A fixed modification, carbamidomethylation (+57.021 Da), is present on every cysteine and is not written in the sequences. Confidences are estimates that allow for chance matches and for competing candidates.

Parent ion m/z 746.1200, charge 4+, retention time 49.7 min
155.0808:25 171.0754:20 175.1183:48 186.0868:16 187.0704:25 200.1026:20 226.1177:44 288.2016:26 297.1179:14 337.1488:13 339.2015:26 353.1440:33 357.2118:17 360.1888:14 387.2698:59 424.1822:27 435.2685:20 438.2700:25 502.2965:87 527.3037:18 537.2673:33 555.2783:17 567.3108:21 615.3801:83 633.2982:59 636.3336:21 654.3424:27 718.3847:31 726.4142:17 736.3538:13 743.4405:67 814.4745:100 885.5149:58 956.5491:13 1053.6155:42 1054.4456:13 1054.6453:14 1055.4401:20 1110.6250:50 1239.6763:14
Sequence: ESPGALVETSAGEEAQGQEGPAAAQLDVLR with an M+1 precursor
Chance of being right: 90%
Chemical formula: C124H202N36O49 | Backbone bonds with an ion: 13 of 29 | Protein: Guanine nucleotide exchange factor for Rab-3A (RAB3IL1, Q8TBN0) | Neutral mass: 2980.451 Da (M+1 peak) | Order not shown by the fragments: E1-L6, E8-E19
Labelled peaks: 155.0808 int. PG, 175.1183 y1, 186.0868 int. QG, 187.0704 int. GE, 200.1026 int. AQ, 226.1177 int. PGA, 288.2016 y2, 339.2015 int. PGAL, 353.1440 b4-H2O, 387.2698 y3, 424.1822 b5-H2O, 438.2700 int. PGALV, 502.2965 y4, 527.3037 y10(2+), 537.2673 b6-H2O, 555.2783 b6, 567.3108 int. PGALVE, 615.3801 y5, 636.3336 b7-H2O, 654.3424 b7, 726.4142 y6-NH3, 743.4405 y6, 814.4745 y7, 885.5149 y8, 956.5491 y9, 1110.6250 y11

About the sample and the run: Sample source (organism): Homo sapiens. The protease used was trypsin. The peptide ions were fragmented by HCD.